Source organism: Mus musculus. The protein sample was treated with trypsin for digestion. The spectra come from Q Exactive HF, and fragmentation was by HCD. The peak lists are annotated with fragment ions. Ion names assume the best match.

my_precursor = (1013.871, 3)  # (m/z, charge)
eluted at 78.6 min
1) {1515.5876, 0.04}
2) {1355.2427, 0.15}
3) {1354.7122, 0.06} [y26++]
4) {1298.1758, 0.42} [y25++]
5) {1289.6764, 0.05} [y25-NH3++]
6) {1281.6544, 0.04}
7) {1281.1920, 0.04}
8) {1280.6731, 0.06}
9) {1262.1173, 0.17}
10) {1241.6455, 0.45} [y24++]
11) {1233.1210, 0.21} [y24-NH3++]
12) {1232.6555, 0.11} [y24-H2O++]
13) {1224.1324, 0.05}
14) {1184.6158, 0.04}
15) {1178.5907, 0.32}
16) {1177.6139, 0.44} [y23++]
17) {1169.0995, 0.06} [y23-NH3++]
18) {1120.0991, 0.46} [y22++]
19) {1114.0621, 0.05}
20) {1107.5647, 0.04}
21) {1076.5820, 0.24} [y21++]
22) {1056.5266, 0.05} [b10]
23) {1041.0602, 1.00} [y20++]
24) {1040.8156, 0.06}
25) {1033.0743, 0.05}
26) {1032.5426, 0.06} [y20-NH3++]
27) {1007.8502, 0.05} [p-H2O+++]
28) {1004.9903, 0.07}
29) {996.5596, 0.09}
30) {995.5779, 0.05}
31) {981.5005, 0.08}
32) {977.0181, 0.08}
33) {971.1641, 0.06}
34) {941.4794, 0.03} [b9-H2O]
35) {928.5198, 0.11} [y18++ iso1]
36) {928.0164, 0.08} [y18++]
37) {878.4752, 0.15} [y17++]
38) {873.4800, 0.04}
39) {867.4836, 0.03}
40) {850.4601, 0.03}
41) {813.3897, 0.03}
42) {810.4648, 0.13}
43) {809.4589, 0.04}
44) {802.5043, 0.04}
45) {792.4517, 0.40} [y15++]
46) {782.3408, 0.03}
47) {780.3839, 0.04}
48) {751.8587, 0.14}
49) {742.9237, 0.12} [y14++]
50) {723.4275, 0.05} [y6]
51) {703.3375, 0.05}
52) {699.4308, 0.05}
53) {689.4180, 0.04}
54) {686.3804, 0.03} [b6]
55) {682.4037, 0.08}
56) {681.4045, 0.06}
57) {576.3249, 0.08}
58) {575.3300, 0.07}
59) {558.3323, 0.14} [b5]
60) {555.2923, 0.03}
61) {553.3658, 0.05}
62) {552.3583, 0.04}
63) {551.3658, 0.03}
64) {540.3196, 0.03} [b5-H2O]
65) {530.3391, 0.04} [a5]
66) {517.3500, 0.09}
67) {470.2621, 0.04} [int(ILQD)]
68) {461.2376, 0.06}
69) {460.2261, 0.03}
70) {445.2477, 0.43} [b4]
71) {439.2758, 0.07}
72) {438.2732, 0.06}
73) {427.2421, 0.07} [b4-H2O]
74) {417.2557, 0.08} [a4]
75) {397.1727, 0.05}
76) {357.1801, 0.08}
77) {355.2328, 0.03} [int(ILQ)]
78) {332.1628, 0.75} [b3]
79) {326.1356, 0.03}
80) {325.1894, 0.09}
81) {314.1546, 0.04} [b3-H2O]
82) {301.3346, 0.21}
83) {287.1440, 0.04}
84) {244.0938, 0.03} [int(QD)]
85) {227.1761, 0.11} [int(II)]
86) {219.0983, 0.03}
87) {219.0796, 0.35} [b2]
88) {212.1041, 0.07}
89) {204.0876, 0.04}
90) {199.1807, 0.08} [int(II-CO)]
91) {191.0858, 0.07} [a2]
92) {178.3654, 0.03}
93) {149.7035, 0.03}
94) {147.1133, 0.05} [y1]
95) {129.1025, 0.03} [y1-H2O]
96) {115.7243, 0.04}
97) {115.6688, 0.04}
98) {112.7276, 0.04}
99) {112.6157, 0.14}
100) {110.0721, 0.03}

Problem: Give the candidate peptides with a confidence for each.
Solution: SMIILQDSAPEVGDVPRPAPAATPPERPK [99%]

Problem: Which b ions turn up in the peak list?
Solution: b2, b3, b4, b5, b6 and b10.

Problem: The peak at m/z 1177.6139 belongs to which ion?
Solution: The ion observed at m/z 1177.6139 is y23++. It represents the last 23 residues (DSAPEVGDVPRPAPAATPPERPK), charge 2+.